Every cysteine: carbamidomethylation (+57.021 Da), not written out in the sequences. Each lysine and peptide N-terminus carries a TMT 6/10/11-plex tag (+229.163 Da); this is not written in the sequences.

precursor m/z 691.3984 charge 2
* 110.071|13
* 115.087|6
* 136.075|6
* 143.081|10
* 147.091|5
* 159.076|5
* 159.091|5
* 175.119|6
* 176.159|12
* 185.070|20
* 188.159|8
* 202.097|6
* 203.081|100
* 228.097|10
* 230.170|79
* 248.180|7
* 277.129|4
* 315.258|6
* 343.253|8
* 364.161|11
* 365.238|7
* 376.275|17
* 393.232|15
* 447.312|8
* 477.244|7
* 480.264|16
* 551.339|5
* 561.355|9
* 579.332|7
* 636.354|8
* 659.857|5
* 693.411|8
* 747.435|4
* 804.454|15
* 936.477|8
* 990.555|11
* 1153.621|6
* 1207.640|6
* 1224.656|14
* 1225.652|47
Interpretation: LSVCPYGK
ID confidence: 0.90
Other contenders: n/a
PTMs: only the fixed ones
Theoretical neutral mass: 1380.7841 Da
Precursor mass error: -1.3 ppm
Bonds covered: 3 of 7
Species: Nematostella vectensis
Measured neutral mass: 1380.782 Da
Fragment annotation: tag ion at 230.170, y1 at 376.275, b1 at 343.253, y4 at 693.411, y3-NH3 at 579.332, a1 at 315.258, immonium Y at 136.075

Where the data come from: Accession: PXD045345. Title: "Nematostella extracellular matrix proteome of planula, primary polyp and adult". Organism: Nematostella vectensis. Experimental condition: material: decellularized mesoglea (extracellular matrix). The proteins were cleaved with trypsin. The data come from Q Exactive.